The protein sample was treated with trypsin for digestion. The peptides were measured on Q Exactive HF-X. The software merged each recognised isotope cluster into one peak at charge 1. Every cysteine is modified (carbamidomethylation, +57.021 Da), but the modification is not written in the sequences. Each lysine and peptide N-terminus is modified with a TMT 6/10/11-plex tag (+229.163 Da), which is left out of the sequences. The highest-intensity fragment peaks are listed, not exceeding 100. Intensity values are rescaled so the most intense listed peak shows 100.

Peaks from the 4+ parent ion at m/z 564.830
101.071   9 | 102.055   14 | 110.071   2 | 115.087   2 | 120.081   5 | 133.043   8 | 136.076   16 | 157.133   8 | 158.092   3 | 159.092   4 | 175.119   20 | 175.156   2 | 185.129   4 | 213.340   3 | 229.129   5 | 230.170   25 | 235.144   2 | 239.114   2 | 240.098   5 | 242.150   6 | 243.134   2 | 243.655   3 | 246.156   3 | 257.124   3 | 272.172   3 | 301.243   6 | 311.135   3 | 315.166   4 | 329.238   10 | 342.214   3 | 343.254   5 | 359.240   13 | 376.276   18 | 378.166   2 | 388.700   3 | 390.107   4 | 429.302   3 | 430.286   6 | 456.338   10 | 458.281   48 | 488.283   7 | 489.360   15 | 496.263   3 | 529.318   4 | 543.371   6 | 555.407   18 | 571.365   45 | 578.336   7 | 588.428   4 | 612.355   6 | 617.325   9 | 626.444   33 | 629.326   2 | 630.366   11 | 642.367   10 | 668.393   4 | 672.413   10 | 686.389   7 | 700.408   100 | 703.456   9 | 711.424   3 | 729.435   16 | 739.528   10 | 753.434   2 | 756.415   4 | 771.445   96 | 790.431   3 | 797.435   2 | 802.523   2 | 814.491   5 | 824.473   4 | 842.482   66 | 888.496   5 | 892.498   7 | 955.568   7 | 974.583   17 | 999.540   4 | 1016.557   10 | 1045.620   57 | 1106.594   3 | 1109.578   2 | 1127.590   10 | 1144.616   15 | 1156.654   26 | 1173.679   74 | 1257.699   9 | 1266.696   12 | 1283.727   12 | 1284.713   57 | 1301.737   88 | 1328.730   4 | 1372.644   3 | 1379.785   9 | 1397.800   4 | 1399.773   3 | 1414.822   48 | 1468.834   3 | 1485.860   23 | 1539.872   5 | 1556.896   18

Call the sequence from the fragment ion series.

Precursor neutral mass is 2255.291 Da (m/z 564.830, charge state 4+).

y ions: C-terminus first, starting mass water plus a proton (19.018):
y1 175.119: +156.101 = R
y2 246.156: +71.037 = A
y3 359.240: +113.084 = L/I
y4 488.283: +129.043 = E
y5 617.325: +129.042 = E
y6 974.583: +357.258 = K(+229.16)
y7 1045.620: +71.037 = A
y8 1173.679: +128.059 = Q
y9 1301.737: +128.058 = Q
y10 1414.822: +113.085 = L/I
y11 1485.860: +71.038 = A
y12 1556.896: +71.036 = A
From the final y ion to the whole peptide (MH+): 699.40 = an unread stretch

b ions, from the N-terminus, starting at a proton (1.007):
b1 329.238: +328.231 = V with the terminal +229.16
b2 458.281: +129.043 = E
b3 571.365: +113.084 = L/I
b4 700.408: +129.043 = E
b5 771.445: +71.037 = A
b6 842.482: +71.037 = A
b7 955.568: +113.086 = L/I

The matching sequence is VELEAALQQAKEELAR, which has a calculated mass of 2255.289 Da. These steps cannot tell L from I.

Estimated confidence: secure
Annotated peaks:
| m/z | ion |
|---|---|
| 101.071 | Imm-Q |
| 102.055 | Imm-E |
| 157.133 | internal AL-CO |
| 158.092 | y1-NH3 |
| 175.119 | y1 |
| 185.129 | internal AL |
| 229.129 | y2-NH3 |
| 230.170 | cleaved tag |
| 242.150 | internal LQ |
| 243.134 | internal EL |
| 246.156 | y2 |
| 257.124 | internal QQ |
| 301.243 | a1 |
| 329.238 | b1 |
| 342.214 | y3-NH3 |
| 359.240 | y3 |
| 429.302 | internal AK |
| 430.286 | a2 |
| 458.281 | b2 |
| 488.283 | y4 |
| 543.371 | a3 |
| 571.365 | b3 |
| 578.336 | y8-H2O^2+ |
| 617.325 | y5 |
| 642.367 | y9-H2O^2+ |
| 672.413 | a4 |
| 700.408 | b4 |
| 729.435 | internal KEEL |
| 753.434 | b5-H2O |
| 771.445 | b5 |
| 814.491 | a6 |
| 824.473 | b6-H2O |
| 842.482 | b6 |
| 955.568 | b7 |
| 974.583 | y6 |
| 1045.620 | y7 |
| 1156.654 | y8-NH3 |
| 1173.679 | y8 |
| 1283.727 | y9-H2O |
| 1284.713 | y9-NH3 |
| 1301.737 | y9 |
| 1397.800 | y10-NH3 |
| 1414.822 | y10 |
| 1468.834 | y11-NH3 |
| 1485.860 | y11 |
| 1539.872 | y12-NH3 |
| 1556.896 | y12 |